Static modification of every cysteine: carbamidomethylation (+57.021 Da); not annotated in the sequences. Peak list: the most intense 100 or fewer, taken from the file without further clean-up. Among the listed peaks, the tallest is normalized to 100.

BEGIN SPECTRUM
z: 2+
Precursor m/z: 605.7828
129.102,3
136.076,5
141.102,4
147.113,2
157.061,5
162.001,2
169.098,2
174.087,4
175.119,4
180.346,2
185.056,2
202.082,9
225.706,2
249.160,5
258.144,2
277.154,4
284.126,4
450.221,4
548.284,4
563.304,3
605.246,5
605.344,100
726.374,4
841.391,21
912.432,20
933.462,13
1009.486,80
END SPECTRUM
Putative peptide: SNPADYLSSEK 99%
Mass error: -0.2 ppm
Intensity explained: 57%
Cleavages seen: 7 of 10
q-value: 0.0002
Neutral mass: 1209.551 Da
Residues the ladder does not order: S1-N2, S8-E10
Interpreted peaks: 129.102 (y1-H2O) | 136.076 (imm Y) | 141.102 (int(PA-CO)) | 147.113 (y1) | 169.098 (int(PA)) | 174.087 (a2) | 185.056 (b2-NH3) | 202.082 (b2) | 249.160 (int(YL-CO)) | 258.144 (y2-H2O) | 277.154 (int(YL)) | 284.126 (int(PAD)) | 450.221 (y4) | 563.304 (y5) | 726.374 (y6) | 841.391 (y7) | 912.432 (y8) | 1009.486 (y9)

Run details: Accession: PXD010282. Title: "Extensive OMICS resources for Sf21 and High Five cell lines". Species in the dataset: Spodoptera frugiperda and Trichoplusia ni. Recorded for this sample: strain: High Five; material: cells; extract: tryptic peptides, high pH reversed-phase prefractionated; method: MaxQuant Andromeda peak list, HCD FTMS. Digestion was done with trypsin. Fragments with a clear isotope pattern were recalculated as singly charged ions.